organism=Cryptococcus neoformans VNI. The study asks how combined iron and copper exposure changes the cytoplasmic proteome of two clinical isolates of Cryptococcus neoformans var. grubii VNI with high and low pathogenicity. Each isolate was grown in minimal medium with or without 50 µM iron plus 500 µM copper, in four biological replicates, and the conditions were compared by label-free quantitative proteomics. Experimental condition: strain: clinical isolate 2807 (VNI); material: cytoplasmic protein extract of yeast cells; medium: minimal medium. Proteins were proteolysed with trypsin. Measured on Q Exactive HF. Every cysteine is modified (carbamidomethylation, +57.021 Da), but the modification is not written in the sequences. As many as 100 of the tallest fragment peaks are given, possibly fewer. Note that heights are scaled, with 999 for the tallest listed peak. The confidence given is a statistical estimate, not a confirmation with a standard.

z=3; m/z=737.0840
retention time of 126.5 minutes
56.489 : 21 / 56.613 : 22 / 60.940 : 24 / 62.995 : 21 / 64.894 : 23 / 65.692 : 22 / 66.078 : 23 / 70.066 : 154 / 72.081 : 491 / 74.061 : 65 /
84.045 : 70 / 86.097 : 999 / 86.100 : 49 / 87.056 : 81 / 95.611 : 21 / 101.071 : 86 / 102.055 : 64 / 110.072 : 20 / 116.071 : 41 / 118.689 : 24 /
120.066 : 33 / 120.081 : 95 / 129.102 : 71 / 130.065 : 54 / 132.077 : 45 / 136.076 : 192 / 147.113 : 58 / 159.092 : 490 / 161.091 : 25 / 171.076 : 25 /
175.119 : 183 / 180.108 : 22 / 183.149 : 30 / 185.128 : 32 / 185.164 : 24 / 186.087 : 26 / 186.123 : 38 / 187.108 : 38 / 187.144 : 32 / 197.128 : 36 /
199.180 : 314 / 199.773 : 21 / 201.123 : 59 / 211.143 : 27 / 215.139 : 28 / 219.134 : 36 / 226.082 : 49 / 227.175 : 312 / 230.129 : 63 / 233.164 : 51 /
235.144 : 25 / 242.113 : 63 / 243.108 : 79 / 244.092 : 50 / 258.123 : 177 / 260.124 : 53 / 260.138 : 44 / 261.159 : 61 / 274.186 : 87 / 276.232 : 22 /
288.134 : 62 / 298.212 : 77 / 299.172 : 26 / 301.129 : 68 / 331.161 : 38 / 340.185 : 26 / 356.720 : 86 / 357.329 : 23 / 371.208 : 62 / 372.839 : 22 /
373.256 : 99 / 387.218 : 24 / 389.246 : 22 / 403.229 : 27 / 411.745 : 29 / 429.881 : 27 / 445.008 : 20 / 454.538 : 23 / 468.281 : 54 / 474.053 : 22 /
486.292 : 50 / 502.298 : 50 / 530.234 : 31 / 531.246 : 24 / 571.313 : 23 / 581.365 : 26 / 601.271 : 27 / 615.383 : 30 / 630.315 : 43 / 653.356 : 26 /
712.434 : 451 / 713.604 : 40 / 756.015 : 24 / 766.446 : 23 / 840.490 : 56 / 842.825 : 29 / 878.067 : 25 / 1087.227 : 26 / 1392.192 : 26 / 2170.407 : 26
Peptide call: ILASTLGGALATWNQPIEVVR (very high)
Modified residues: none | Molecular formula: C100H165N27O29 | Theoretical neutral mass: 2208.2267 Da | Explained intensity: 69% | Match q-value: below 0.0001 | Protein's organism: Cryptococcus neoformans | Precursor neutral mass: 2208.230 Da
Assignments: 175.119: y1; 274.186: y2; 373.256: y3; 502.298: y4; 615.383: y5; 712.434: y6; 356.720: y6++; 840.490: y7; 227.175: b2; 298.212: b3; 486.292: b5; 411.745: y7-H2O++; 468.281: b5-H2O; 581.365: b6-H2O; 766.446: b9-H2O; 199.180: a2; 183.149: internal PI-CO; 185.128: internal LA; 186.087: internal GGA; 187.144: internal TL-CO; 197.128: internal TL-H2O; 211.143: internal PI; 215.139: internal TL; 242.113: internal AST-H2O; 243.108: internal NQ; 260.124: internal AST; 260.138: internal TW-CO; 288.134: internal TW; 299.172: internal LGGA; 301.129: internal WN; 340.185: internal PIE; 530.234: internal TWNQ; 70.066: immonium P; 72.081: immonium V; 74.061: immonium T; 84.045: immonium E-H2O; 86.097: immonium L/I; 87.056: immonium N; 101.071: immonium Q; 102.055: immonium E; 159.092: immonium W